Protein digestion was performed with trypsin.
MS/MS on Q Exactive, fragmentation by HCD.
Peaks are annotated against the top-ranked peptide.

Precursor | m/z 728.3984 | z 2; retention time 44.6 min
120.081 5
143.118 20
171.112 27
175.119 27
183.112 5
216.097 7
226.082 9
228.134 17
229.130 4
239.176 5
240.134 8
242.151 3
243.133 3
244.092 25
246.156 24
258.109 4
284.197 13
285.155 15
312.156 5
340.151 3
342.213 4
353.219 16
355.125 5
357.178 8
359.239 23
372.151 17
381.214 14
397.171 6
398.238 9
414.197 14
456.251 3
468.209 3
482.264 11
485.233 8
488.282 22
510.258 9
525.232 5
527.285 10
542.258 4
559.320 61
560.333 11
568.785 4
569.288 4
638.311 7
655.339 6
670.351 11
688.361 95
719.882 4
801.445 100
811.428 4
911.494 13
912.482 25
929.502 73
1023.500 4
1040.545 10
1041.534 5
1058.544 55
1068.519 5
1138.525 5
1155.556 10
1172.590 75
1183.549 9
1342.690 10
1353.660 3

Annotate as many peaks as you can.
{"143.118": "a2", "171.112": "b2", "175.119": "y1", "216.097": "internal NE-28", "226.082": "internal NE-18", "228.134": "internal IN", "229.130": "y2-17", "242.151": "internal QL", "243.133": "internal LE", "244.092": "internal NE", "246.156": "y2", "258.109": "internal EQ", "284.197": "b3", "285.155": "internal GIN", "342.213": "y3-17", "357.178": "internal INE", "359.239": "y3", "372.151": "internal NEQ", "381.214": "b4-17", "398.238": "b4", "414.197": "internal GINE", "456.251": "y8-18^2", "485.233": "internal INEQ", "488.282": "y4", "510.258": "b5-17", "527.285": "b5", "559.320": "y5", "638.311": "b6-17", "655.339": "b6", "670.351": "y6-18", "688.361": "y6", "719.882": "prec-17^2", "801.445": "y7", "911.494": "y8-18", "912.482": "y8-17", "929.502": "y8", "1040.545": "y9-18", "1058.544": "y9", "1155.556": "y10-17", "1172.590": "y10", "1342.690": "y12"}

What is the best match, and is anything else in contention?
1) LGINEQLEAEIAR | almost certain

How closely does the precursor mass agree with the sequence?
Against the calculated m/z of 728.3937, the error is +6.4 ppm.

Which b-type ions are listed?
b2, b3, b4, b5 and b6.

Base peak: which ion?
m/z 801.445, ion y7, the last 7 residues (LEAEIAR), charge 1+.